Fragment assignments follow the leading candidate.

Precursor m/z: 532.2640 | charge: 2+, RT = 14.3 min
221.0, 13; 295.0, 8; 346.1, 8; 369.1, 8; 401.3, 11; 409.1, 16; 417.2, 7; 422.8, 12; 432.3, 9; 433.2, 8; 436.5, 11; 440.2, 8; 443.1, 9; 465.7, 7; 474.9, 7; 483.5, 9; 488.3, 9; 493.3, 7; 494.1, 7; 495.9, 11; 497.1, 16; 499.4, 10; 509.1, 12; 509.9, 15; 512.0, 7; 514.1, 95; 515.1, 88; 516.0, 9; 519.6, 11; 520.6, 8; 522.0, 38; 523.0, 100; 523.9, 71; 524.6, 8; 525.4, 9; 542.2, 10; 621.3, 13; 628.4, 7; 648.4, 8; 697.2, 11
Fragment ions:
409.1 y3 +AM[Dioxidation]R
621.3 y5 +VL
432.3 y7 2+ +NQ
443.1 b4
542.2 b5 +V
523.0 precursor-H2O 2+
Interpretation: AENQVLAM[Dioxidation]R
How sure: strong
PTMs: dioxidation on M8
Formula: C42H74N14O16S
Calculated mass: 1062.5128 Da
Precursor error: +0.6 ppm
Matched intensity: 22%
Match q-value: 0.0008
Protein: B-cell receptor-associated protein 31 (BCAP31, P51572)
Protein positions: 205-213
Organism: Homo sapiens

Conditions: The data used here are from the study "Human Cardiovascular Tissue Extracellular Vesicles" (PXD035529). The sample: organism: Homo sapiens; material: carotid artery tissue extracellular vesicles. The enzyme used for digestion was trypsin. Measured on Orbitrap Fusion Lumos (CID). Expect fragment mass errors of up to 0.5 m/z.